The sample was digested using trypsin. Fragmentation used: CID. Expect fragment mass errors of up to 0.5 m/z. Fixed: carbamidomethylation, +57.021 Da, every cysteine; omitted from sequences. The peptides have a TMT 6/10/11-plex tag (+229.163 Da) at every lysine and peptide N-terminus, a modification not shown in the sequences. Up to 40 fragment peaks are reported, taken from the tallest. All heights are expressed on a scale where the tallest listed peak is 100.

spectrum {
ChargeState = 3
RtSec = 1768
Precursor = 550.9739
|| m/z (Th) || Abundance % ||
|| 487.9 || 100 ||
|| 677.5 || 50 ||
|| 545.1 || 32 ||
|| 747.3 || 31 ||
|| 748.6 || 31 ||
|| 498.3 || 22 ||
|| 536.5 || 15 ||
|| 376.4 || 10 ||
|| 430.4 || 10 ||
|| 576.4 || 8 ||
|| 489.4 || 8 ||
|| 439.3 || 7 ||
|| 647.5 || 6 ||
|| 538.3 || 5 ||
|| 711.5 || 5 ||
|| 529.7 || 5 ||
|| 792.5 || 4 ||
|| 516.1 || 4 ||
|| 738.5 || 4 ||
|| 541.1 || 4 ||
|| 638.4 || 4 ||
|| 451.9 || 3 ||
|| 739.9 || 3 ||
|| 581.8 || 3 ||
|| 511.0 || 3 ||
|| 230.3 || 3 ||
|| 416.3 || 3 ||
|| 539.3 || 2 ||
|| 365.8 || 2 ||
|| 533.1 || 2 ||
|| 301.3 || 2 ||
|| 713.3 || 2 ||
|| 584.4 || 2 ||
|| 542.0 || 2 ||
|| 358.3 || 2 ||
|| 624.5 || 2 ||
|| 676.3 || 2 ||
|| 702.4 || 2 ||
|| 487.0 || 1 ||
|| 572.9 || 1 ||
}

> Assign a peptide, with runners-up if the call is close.
QSREEDTSLK - confident

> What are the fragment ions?
376.4 y1 +K; 489.4 y2 +L; 576.4 y3 +S; 677.5 y4 +T; 792.5 y5 +D; 647.5 y9++; 365.8 b4++; 430.4 b5++ +E; 487.9 b6++ +D; 538.3 b7++ +T; 581.8 b8++ +S; 545.1 precursor-H2O+++

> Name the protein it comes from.
Amino acid transporter heavy chain SLC3A2 (Slc3a2, P10852), residues 497 to 506.

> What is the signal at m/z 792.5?
m/z 792.5 corresponds to y5, i.e. the last 5 residues (DTSLK), charge 1+.

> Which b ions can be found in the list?
b4, b5, b6, b7 and b8.

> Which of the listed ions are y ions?
y1, y2, y3, y4, y5 and y9.